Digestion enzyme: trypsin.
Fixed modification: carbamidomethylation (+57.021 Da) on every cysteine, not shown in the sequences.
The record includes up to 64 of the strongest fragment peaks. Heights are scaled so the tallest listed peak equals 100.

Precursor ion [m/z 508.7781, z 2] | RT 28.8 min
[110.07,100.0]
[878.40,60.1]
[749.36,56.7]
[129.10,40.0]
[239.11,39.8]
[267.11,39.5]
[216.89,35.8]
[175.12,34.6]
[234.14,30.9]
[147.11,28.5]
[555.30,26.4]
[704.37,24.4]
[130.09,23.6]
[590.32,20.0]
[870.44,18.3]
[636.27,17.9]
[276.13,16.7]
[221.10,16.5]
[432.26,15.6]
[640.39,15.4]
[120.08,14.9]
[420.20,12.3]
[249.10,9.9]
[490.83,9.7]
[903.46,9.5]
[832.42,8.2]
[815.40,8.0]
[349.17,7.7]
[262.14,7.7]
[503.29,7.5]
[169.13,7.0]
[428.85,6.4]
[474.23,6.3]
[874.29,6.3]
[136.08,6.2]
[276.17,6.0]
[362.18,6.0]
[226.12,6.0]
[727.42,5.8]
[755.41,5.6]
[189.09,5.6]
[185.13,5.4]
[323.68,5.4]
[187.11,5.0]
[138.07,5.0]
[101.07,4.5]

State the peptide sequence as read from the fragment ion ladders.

The uncharged mass of the precursor at m/z 508.7781 (2+) is 1015.542 Da.

From the C-terminus, the y series, with water plus one proton (19.018) as its origin:
y1 175.12: +156.10 = R
y2 276.17: +101.05 = T
y(n) 432.26: +156.09 = a gap (could be R, or G + V, in either order)
y(n) 503.29: +71.03 = A
y(n) 590.32: +87.03 = S
y(n) 704.37: +114.05 = N
y(n) 832.42: +128.05 = Q
y(n) 903.46: +71.04 = A
Spacing between the final y ion and MH+: 113.09 = L/I

So far the sequence reads LAQNSA<gap 156.09>TR, with masses in place of the unread parts. I and L are not distinguished.

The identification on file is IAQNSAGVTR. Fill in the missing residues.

156.09: GV, 156.090 by calculation
The peptide's calculated mass is 1015.541 Da.

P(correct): 99%
Assignments: 101.07: immonium Q | 175.12: y1 | 185.13: b2 | 276.17: y2 | 432.26: y4 | 503.29: y5 | 590.32: y6 | 704.37: y7 | 815.40: y8-NH3 | 832.42: y8 | 903.46: y9